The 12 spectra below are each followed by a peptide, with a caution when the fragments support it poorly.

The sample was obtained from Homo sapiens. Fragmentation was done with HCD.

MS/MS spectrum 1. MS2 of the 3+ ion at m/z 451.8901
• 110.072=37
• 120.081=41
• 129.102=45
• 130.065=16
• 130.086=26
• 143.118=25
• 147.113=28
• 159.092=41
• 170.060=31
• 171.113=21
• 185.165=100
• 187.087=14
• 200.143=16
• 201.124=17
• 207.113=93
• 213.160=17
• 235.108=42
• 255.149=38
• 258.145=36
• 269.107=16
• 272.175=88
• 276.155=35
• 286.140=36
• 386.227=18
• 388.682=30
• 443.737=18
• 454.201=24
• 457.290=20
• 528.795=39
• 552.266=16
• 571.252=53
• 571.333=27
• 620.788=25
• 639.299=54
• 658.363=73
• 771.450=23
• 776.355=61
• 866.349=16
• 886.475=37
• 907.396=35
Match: IVSFMHSFEEK (0.99)
Molecular formula: C62H92N14O18S | Monoisotopic mass: 1352.6435 Da
Annotation:
* 147.113 = y1
* 276.155 = y2
* 552.266 = y4
* 639.299 = y5
* 776.355 = y6
* 388.682 = y6 2+
* 907.396 = y7
* 454.201 = y7 2+
* 571.252 = y9 2+
* 620.788 = y10 2+
* 213.160 = b2
* 129.102 = y1-H2O
* 130.086 = y1-NH3
* 258.145 = y2-H2O
* 185.165 = a2
* 207.113 = internal SF-CO
* 235.108 = internal SF
* 269.107 = internal MH
* 110.072 = Imm-H
* 120.081 = Imm-F

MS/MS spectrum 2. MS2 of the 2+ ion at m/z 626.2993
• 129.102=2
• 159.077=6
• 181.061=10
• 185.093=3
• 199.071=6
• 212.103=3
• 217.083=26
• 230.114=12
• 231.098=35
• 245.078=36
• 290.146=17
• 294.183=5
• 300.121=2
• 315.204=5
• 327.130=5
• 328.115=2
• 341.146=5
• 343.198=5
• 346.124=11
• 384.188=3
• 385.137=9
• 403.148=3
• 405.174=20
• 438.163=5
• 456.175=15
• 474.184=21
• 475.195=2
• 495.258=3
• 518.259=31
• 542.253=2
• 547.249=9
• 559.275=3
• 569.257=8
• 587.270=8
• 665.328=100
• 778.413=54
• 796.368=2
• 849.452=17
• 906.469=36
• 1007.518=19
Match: DETGAIFIDRD (0.99)
Molecular formula: C53H82N14O21 | Monoisotopic mass: 1250.5779 Da
Annotation:
* 290.146 = y2
* 405.174 = y3
* 518.259 = y4
* 665.328 = y5
* 778.413 = y6
* 849.452 = y7
* 906.469 = y8
* 1007.518 = y9
* 245.078 = b2
* 346.124 = b3
* 403.148 = b4
* 474.184 = b5
* 587.270 = b6
* 495.258 = y9-H2O 2+
* 328.115 = b3-H2O
* 385.137 = b4-H2O
* 456.175 = b5-H2O
* 569.257 = b6-H2O
* 217.083 = a2
* 559.275 = a6
* 159.077 = internal TG
* 212.103 = internal TGA-H2O
* 230.114 = internal TGA
* 231.098 = internal ET
* 343.198 = internal TGAI

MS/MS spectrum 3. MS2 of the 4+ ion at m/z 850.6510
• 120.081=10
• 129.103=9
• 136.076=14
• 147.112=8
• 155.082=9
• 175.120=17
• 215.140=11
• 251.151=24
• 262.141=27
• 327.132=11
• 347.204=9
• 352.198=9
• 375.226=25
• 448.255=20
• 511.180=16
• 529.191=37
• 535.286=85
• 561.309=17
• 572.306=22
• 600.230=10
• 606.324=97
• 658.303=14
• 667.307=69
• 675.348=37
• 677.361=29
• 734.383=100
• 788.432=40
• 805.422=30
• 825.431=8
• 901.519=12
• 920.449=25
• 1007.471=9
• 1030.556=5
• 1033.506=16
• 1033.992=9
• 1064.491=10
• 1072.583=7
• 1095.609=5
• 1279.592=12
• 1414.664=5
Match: AWVTPFTSGDKIGC(cam)FALSEPGNGSDAGAASTTAR (0.90)
Molecular formula: C146H223N41O51S | Monoisotopic mass: 3398.5837 Da
Annotation:
* 175.120 = y1
* 347.204 = y3
* 448.255 = y4
* 535.286 = y5
* 606.324 = y6
* 677.361 = y7
* 734.383 = y8
* 805.422 = y9
* 920.449 = y10
* 1007.471 = y11
* 1064.491 = y12
* 658.303 = y15-NH3 2+
* 1414.664 = y29-NH3 2+
* 155.082 = internal PG
* 120.081 = Imm-F

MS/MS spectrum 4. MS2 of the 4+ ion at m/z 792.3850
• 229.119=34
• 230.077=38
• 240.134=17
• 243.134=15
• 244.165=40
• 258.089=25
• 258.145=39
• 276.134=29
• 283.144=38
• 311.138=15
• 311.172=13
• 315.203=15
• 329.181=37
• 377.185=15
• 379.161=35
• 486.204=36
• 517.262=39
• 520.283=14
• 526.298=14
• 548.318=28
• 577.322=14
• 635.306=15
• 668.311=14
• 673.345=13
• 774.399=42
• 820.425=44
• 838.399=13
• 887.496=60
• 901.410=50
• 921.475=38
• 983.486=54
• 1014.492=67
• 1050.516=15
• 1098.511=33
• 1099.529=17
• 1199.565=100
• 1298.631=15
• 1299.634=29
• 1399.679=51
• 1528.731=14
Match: AKEPC(cam)VESLVSQYFQTVTDYGKDLMEK as its M+1 isotope (0.65); alternatively AKEPC(cam)VESLVSQYFQ(deam)TVTDYGKDLMEK (0.20)
Annotation (first sequence):
* 520.283 = y4
* 635.306 = y5
* 820.425 = y7
* 983.486 = y8
* 1098.511 = y9
* 1199.565 = y10
* 1298.631 = y11
* 1399.679 = y12
* 329.181 = b3
* 901.410 = b8
* 1014.492 = b9
* 258.145 = y2-H2O
* 311.172 = b3-H2O
* 668.311 = b6-NH3
* 229.119 = internal VE
* 258.089 = internal PC(cam)
* 276.134 = internal FQ
* 283.144 = internal YF-CO
* 311.138 = internal YF
* 377.185 = internal FQT
* 379.161 = internal SQY
* 486.204 = internal EPC(cam)V
* 1299.634 = y11 13C

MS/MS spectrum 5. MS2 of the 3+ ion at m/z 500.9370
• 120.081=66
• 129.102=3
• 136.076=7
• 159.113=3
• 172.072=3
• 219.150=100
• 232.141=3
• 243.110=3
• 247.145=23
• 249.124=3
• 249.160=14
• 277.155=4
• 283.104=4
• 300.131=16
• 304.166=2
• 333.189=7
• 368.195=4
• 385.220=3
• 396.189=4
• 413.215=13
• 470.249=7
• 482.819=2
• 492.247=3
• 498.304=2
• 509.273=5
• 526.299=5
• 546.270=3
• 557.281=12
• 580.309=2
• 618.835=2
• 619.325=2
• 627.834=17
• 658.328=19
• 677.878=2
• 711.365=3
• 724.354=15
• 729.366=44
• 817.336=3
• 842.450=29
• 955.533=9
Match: FVGNQLIATSHTGR (0.99)
Molecular formula: C65H105N21O20 | Monoisotopic mass: 1499.7845 Da
Annotation:
* 232.141 = y2
* 333.189 = y3
* 470.249 = y4
* 557.281 = y5
* 658.328 = y6
* 729.366 = y7
* 842.450 = y8
* 955.533 = y9
* 627.834 = y12 2+
* 247.145 = b2
* 304.166 = b3
* 546.270 = b5
* 413.215 = y8-NH3 2+
* 619.325 = y12-NH3 2+
* 219.150 = a2
* 172.072 = internal GN
* 243.110 = internal NQ
* 300.131 = internal GNQ
* 120.081 = Imm-F

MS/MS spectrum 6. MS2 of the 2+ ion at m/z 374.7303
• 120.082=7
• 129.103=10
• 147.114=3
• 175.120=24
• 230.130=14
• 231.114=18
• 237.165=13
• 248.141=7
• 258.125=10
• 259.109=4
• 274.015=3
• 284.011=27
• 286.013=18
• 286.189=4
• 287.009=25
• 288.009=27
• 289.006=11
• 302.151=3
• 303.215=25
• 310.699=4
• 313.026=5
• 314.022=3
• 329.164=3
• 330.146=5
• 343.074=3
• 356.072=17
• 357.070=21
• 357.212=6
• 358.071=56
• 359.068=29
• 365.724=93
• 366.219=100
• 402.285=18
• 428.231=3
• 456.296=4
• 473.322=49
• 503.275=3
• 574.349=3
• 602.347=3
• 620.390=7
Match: QFAVKR (0.99)
Molecular formula: C34H57N11O8 | Monoisotopic mass: 747.4392 Da
Annotation:
* 175.120 = y1
* 303.215 = y2
* 402.285 = y3
* 473.322 = y4
* 237.165 = y4 2+
* 620.390 = y5
* 310.699 = y5 2+
* 286.189 = y2-NH3
* 456.296 = y4-NH3
* 258.125 = b2-H2O
* 259.109 = b2-NH3
* 329.164 = b3-H2O
* 330.146 = b3-NH3
* 428.231 = b4-H2O
* 248.141 = a2
* 365.724 = precursor-H2O 2+
* 366.219 = precursor-NH3 2+
* 120.082 = Imm-F

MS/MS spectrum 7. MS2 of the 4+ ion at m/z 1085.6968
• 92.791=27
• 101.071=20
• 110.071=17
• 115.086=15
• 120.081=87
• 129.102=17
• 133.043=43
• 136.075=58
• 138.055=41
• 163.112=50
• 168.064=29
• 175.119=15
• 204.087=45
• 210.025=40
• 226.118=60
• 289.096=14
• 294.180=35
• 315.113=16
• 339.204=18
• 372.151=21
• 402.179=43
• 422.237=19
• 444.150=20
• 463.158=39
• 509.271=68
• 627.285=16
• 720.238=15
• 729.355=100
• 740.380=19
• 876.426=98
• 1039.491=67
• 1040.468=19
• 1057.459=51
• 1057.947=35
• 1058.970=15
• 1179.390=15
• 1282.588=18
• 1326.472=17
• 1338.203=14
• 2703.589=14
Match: SGSC(cam)APC(cam)ADGTDFPQLC(cam)QLC(cam)PGC(cam)GC(cam)STLN(deam)QYFGYSGAFK (0.45); alternatively SGSC(cam)APC(cam)ADGTDFPQLC(cam)QLC(cam)PGC(cam)GC(cam)STLNQ(deam)YFGYSGAFK (0.30); alternatively SGSC(cam)APC(cam)ADGTDFPQLC(cam)QLC(cam)PGC(cam)GC(cam)STLNQYFGYSGAFK as its M+1 isotope (0.05); alternatively other (0.20)
Annotation (first sequence):
* 294.180 = y2
* 422.237 = y4
* 509.271 = y5
* 729.355 = y7
* 876.426 = y8
* 1039.491 = y9
* 1282.588 = y11
* 1057.947 = y19 2+
* 463.158 = b5
* 720.238 = b7
* 1179.390 = b12
* 1326.472 = b13
* 129.102 = y1-H2O
* 226.118 = internal PQ
* 289.096 = internal C(cam)Q
* 315.113 = internal C(cam)PG
* 339.204 = internal PQL
* 402.179 = internal QLC(cam)
* 444.150 = internal PC(cam)AD
* 627.285 = internal PQLC(cam)Q
* 101.071 = Imm-Q
* 120.081 = Imm-F
* 133.043 = Imm-C(cam)
* 136.075 = Imm-Y

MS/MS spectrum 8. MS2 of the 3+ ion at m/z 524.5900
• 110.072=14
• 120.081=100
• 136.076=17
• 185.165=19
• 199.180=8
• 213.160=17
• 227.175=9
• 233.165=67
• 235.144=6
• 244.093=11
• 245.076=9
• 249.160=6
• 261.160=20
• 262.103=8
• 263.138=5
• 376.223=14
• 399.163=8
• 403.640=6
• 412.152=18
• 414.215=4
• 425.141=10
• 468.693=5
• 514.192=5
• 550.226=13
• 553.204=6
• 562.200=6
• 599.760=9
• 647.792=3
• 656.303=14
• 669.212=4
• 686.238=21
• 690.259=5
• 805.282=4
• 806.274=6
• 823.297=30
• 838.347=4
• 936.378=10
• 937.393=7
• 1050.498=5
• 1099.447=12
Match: FLLVYLHGDDHQD (0.99)
Molecular formula: C72H102N18O22 | Monoisotopic mass: 1570.7416 Da
Annotation:
* 262.103 = y2
* 399.163 = y3
* 514.192 = y4
* 686.238 = y6
* 823.297 = y7
* 412.152 = y7 2+
* 936.378 = y8
* 468.693 = y8 2+
* 1099.447 = y9
* 550.226 = y9 2+
* 599.760 = y10 2+
* 656.303 = y11 2+
* 261.160 = b2
* 244.093 = y2-H2O
* 245.076 = y2-NH3
* 669.212 = y6-NH3
* 805.282 = y7-H2O
* 806.274 = y7-NH3
* 403.640 = y7-NH3 2+
* 647.792 = y11-NH3 2+
* 233.165 = a2
* 185.165 = internal LV-CO
* 199.180 = internal LL-CO
* 213.160 = internal LV
* 227.175 = internal LL
* 235.144 = internal VY-CO
* 263.138 = internal VY
* 376.223 = internal LVY
* 414.215 = internal YLH
* 425.141 = internal HGDD
* 110.072 = Imm-H
* 120.081 = Imm-F
* 136.076 = Imm-Y

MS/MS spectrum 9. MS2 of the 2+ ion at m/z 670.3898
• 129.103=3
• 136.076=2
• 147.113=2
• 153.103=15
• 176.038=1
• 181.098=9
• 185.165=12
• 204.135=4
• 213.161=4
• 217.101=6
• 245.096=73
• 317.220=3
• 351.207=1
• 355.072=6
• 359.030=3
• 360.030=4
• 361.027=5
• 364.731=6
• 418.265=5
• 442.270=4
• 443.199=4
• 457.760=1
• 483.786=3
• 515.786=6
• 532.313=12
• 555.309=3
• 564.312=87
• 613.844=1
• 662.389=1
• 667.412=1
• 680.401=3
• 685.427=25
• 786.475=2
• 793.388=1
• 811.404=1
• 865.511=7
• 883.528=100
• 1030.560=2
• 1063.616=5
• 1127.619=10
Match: LVPM(ox)PTPGLTLGK (0.99)
Molecular formula: C61H106N14O17S | Monoisotopic mass: 1338.7581 Da
Annotation:
* 147.113 = y1
* 204.135 = y2
* 317.220 = y3
* 418.265 = y4
* 685.427 = y7
* 786.475 = y8
* 883.528 = y9
* 442.270 = y9 2+
* 1030.560 = y10
* 515.786 = y10 2+
* 1127.619 = y11
* 564.312 = y11 2+
* 613.844 = y12 2+
* 213.161 = b2
* 129.103 = y1-H2O
* 667.412 = y7-H2O
* 865.511 = y9-H2O
* 483.786 = y10-CH4SO 2+
* 1063.616 = y11-CH4SO
* 532.313 = y11-CH4SO 2+
* 555.309 = y11-H2O 2+
* 185.165 = a2
* 217.101 = internal PM(ox)-CO
* 245.096 = internal PM(ox)
* 443.199 = internal PM(ox)PT

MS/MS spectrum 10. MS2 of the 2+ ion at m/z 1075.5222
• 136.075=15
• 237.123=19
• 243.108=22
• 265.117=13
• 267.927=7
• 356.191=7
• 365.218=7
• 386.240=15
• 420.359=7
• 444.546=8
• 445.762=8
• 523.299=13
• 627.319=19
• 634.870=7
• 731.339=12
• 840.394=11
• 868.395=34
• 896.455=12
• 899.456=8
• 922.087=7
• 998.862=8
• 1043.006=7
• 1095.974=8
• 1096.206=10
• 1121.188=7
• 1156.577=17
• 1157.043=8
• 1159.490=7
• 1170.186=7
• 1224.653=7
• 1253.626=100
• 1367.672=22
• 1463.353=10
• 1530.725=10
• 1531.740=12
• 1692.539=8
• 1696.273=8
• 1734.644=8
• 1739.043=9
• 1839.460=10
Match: TYNAGLYNPPYSAQSHPAAK (0.90)
Molecular formula: C97H140N26O30 | Monoisotopic mass: 2149.0229 Da
Annotation:
* 386.240 = y4
* 523.299 = y5
* 896.455 = y9
* 1156.577 = y11
* 1253.626 = y12
* 627.319 = y12 2+
* 1367.672 = y13
* 1530.725 = y14
* 265.117 = b2
* 237.123 = a2
* 243.108 = internal NAG
* 356.191 = internal NAGL
* 136.075 = Imm-Y
* 1531.740 = y14 13C

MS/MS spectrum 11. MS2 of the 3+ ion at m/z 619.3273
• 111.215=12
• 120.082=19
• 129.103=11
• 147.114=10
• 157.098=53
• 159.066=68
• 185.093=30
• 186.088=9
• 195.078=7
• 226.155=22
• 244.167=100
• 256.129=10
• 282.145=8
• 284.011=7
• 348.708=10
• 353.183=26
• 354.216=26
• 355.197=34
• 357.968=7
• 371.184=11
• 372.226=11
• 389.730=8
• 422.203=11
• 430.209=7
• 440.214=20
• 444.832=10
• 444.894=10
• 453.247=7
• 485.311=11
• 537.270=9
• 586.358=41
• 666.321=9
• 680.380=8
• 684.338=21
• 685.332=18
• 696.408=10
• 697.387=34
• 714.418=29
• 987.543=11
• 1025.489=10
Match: SPPASPFGQSSVQTIQPK (0.99)
Molecular formula: C82H130N22O27 | Monoisotopic mass: 1854.9476 Da
Annotation:
* 147.114 = y1
* 244.167 = y2
* 372.226 = y3
* 485.311 = y4
* 586.358 = y5
* 714.418 = y6
* 987.543 = y9
* 185.093 = b2
* 282.145 = b3
* 353.183 = b4
* 440.214 = b5
* 537.270 = b6
* 684.338 = b7
* 129.103 = y1-H2O
* 226.155 = y2-H2O
* 354.216 = y3-H2O
* 355.197 = y3-NH3
* 696.408 = y6-H2O
* 697.387 = y6-NH3
* 348.708 = y6-H2O 2+
* 422.203 = b5-H2O
* 666.321 = b7-H2O
* 157.098 = a2
* 186.088 = internal GQ
* 256.129 = internal PAS
* 430.209 = internal PFGQ
* 120.082 = Imm-F

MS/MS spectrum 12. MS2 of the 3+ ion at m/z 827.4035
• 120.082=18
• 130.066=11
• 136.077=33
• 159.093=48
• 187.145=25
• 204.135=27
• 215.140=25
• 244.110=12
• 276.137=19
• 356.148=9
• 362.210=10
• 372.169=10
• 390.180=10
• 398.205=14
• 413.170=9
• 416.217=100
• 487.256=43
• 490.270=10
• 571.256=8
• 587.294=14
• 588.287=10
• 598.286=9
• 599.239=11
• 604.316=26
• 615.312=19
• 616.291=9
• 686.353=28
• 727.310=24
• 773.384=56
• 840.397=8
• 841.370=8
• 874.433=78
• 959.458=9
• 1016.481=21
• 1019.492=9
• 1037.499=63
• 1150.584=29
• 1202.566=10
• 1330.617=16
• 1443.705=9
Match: TLFQNPEEGWQLYTSAQAPDGK (0.99)
Molecular formula: C111H162N28O37 | Monoisotopic mass: 2479.1656 Da
Annotation:
* 204.135 = y2
* 416.217 = y4
* 487.256 = y5
* 615.312 = y6
* 686.353 = y7
* 773.384 = y8
* 874.433 = y9
* 1037.499 = y10
* 1150.584 = y11
* 215.140 = b2
* 362.210 = b3
* 490.270 = b4
* 604.316 = b5
* 959.458 = b8
* 1016.481 = b9
* 1202.566 = b10
* 1330.617 = b11
* 1443.705 = b12
* 398.205 = y4-H2O
* 598.286 = y6-NH3
* 1019.492 = y10-H2O
* 187.145 = a2
* 244.110 = internal GW
* 276.137 = internal FQ
* 356.148 = internal PEE
* 372.169 = internal GWQ
* 390.180 = internal FQN
* 413.170 = internal PEEG
* 727.310 = internal PEEGWQ
* 120.082 = Imm-F
* 136.077 = Imm-Y
* 159.093 = Imm-W